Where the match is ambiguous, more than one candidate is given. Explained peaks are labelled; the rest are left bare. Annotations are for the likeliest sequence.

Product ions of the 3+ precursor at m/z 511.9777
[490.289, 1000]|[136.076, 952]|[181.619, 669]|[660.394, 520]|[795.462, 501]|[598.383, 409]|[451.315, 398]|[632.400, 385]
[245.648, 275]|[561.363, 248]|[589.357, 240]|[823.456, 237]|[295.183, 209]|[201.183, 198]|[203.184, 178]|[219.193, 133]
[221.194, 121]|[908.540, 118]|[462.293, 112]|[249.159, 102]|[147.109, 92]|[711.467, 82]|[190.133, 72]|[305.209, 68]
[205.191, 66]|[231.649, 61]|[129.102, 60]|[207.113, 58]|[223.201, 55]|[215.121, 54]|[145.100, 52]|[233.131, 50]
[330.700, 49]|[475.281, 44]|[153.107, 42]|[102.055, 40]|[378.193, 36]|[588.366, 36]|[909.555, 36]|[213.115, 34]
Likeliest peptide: no peptide assigned
Observed mass: 1532.911 Da

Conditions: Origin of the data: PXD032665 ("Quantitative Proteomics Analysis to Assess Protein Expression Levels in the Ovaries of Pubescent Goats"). The sample is from Capra hircus. Sample details: strain: Anhui white goat; material: ovary; itraq mix: prepubertal and pubertal ovaries. The enzyme used for digestion was trypsin. Measurements were performed with Q Exactive HF as the instrument.